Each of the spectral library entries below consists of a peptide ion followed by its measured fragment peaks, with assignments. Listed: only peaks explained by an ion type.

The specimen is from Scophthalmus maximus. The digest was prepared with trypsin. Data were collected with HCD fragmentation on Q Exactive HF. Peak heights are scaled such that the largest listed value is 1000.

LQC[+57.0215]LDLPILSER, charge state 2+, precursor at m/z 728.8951
133.043:69 Imm-C(cam)
175.119:75 y1
199.181:21 int. IL-CO
214.155:31 a2
225.123:149 b2-NH3
227.175:21 int. IL
242.150:459 b2
246.126:78 int. C[+57.0215]L-CO
274.122:54 int. C[+57.0215]L
289.096:26 int. QC[+57.0215]
304.161:19 y2
374.185:25 a3
385.155:43 b3-NH3
389.149:152 int. C[+57.0215]LD
391.194:115 y3
402.181:253 b3
502.231:37 int. C[+57.0215]LDL
504.278:67 y4
517.209:20 int. QC[+57.0215]LD
599.317:24 y10-H2O++
608.324:30 y10++
613.265:39 b5-NH3
617.359:22 y5
630.292:73 b5
663.346:130 y11-H2O++
672.355:25 y11++
697.391:30 y6-NH3
714.414:816 y6
743.370:25 b6
827.498:346 y7
924.511:21 y8-H2O
942.526:529 y8
1055.609:346 y9
1197.636:21 y10-H2O
1198.613:29 y10-NH3
1215.641:1000 y10
1326.679:76 y11-NH3
Conf.: high, 99%